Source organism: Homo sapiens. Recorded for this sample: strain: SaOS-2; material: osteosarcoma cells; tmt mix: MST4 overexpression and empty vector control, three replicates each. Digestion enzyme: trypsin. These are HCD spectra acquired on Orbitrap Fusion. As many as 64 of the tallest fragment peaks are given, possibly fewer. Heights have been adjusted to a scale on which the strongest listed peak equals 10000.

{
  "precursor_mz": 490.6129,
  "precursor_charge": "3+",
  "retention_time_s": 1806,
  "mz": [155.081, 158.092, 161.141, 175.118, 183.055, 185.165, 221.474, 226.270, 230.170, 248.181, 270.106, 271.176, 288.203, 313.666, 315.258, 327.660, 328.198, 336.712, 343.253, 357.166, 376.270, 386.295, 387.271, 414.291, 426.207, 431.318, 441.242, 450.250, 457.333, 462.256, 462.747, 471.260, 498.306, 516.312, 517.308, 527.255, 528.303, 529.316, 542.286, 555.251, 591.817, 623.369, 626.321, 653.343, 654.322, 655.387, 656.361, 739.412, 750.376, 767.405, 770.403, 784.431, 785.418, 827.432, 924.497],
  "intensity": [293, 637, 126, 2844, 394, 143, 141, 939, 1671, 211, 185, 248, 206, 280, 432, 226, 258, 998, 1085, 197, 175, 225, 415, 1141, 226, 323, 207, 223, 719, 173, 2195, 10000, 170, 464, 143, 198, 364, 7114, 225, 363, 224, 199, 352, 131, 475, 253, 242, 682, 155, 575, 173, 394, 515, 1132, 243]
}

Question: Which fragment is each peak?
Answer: 175.12 y1; 288.20 y2; 387.27 y3; 516.31 y4; 336.71 y5^2+; 471.26 y8^2+; 343.25 b1; 414.29 b2; 529.32 b3; 542.29 b8^2+; 591.82 b9^2+; 158.09 y1-17; 271.18 y2-17; 498.31 y4-18; 655.39 y5-17; 328.20 y5-17^2+; 827.43 y7-17; 462.26 y8-18^2+; 462.75 y8-17^2+; 315.26 a1; 386.30 a2; 155.08 internal PG; 270.11 internal DPG; 426.21 internal PGDR; 555.25 internal PGDRE; 654.32 internal PGDREV; 230.17 whole tag

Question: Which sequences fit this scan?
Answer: [TMT6plex]-LADPGDREVLR (confident)

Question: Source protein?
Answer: Phospholipid scramblase 3 (PLSCR3, Q9NRY6), residues 141 to 151.